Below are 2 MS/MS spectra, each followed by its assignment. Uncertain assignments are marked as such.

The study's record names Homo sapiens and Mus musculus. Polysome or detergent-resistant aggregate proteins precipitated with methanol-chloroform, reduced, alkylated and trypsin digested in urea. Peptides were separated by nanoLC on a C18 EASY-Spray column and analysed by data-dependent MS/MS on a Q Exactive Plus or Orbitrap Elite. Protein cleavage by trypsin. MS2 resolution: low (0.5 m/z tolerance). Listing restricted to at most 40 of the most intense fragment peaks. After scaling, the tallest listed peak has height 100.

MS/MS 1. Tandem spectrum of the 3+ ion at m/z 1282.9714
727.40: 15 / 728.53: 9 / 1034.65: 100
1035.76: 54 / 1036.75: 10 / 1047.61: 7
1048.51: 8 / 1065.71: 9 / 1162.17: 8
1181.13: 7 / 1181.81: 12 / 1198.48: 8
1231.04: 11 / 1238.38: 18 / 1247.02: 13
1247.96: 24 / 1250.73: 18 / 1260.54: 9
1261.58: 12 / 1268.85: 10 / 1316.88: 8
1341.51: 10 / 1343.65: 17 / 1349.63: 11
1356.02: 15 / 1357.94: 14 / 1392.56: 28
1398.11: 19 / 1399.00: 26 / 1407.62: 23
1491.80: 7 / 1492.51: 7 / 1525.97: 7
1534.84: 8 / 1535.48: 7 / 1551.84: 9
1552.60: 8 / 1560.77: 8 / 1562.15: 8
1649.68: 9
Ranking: {"FTSSQTQSPTPPKPPS[Phospho]PSFELGLSSFPPLPGAAGNLK": "about even, 50%", "FTSSQTQSPTPPKPPSPS[Phospho]FELGLSSFPPLPGAAGNLK": "less likely, 10%", "FTSSQTQS[Phospho]PTPPKPPSPSFELGLSSFPPLPGAAGNLK": "less likely, 10%", "FTSSQTQSPT[Phospho]PPKPPSPSFELGLSSFPPLPGAAGNLK": "less likely, 5%", "another sequence or form": "less likely, 25%"}
Localization is not certain.
Ion assignments (first sequence): 727.40 y8; 1034.65 y11; 1035.76 y11 iso1; 1047.61 b10-H2O; 1048.51 b10-NH3; 1065.71 b10; 1181.13 b22-H2O^2; 1181.81 y12; 1231.04 y24^2; 1247.02 b23^2; 1268.85 y13; 1343.65 y26^2; 1356.02 y14; 1407.62 b26^2; 1525.97 y16; 1551.84 b29-H2O^2

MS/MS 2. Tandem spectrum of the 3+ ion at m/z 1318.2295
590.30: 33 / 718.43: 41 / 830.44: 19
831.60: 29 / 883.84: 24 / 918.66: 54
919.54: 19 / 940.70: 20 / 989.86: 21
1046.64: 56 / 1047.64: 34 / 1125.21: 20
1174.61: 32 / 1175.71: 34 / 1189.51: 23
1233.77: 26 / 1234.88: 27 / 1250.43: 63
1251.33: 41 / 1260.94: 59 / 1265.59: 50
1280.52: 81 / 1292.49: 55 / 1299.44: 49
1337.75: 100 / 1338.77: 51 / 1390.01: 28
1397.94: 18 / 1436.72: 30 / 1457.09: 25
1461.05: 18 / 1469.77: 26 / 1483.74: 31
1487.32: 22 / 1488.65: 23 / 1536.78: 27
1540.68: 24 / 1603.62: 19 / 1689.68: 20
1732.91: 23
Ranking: {"GGSSDLS[Phospho]DEDEDAEDSSANIITDLVYQGASLQAQTDR": "less likely, 25%", "GGSS[Phospho]DLSDEDEDAEDSSANIITDLVYQGASLQAQTDR": "less likely, 25%", "GGS[Phospho]SDLSDEDEDAEDSSANIITDLVYQGASLQAQTDR": "less likely, 25%", "another sequence or form": "less likely, 25%"}
Localization is not certain.
Ion assignments (first sequence): 590.30 y5; 718.43 y6; 830.44 b9-H3PO4; 831.60 y7; 883.84 y16^2; 918.66 y8; 919.54 y8 iso1; 989.86 y9; 1046.64 y10; 1047.64 y10 iso1; 1174.61 y11; 1189.51 b12-H3PO4; 1233.77 y23^2; 1337.75 y12; 1338.77 y12 iso1; 1390.01 b26^2; 1436.72 y13; 1487.32 b14; 1689.68 b16; 1732.91 b34-H3PO4^2